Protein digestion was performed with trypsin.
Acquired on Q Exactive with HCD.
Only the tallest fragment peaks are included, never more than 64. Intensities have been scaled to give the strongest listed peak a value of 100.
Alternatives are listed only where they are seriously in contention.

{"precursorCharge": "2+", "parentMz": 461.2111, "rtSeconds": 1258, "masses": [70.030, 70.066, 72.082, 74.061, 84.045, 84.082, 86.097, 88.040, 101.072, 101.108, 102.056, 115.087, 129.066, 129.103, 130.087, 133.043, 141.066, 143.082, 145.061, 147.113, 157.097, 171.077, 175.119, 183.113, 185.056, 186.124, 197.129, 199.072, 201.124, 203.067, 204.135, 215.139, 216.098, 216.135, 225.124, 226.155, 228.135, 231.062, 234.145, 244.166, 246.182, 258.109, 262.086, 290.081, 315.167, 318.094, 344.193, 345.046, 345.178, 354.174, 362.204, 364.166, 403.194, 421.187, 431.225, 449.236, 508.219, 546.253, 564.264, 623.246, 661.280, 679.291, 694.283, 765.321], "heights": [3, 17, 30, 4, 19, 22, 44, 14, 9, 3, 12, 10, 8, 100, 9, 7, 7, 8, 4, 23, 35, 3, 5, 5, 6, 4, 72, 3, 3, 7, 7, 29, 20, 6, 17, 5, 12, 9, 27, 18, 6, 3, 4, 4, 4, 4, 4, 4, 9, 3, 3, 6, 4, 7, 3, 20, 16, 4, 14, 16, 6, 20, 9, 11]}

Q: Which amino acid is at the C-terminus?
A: K (lysine).

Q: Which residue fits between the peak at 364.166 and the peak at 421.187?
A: The observed gap, 57.021, agrees with the residue mass of glycine (G), 57.021.

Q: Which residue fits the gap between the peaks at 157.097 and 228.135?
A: The two peaks differ by 71.038; this matches alanine (A), residue mass 71.037.

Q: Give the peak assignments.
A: Imm-V 72.082; Imm-K-NH3 84.082; Imm-D 88.040; Imm-K 101.108; a2 129.103; y1-NH3 130.087; Imm-C(cam) 133.043; y1 147.113; b2 157.097; y2-H2O 186.124; y2 204.135; b3 228.135; int AAD 258.109; y3 364.166; y4 421.187; y5 508.219; y6 623.246; y7 694.283; y8 765.321

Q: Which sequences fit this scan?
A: GVAADSGC(cam)GK
Confidence in the match: confident, 99%

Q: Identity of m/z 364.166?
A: The ion y3 accounts for m/z 364.166: the last 3 residues (CGK), charge 1+.

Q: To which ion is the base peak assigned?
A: The peak at m/z 129.103 comes from a2, that is, the first 2 residues (GV), charge 1+, minus CO.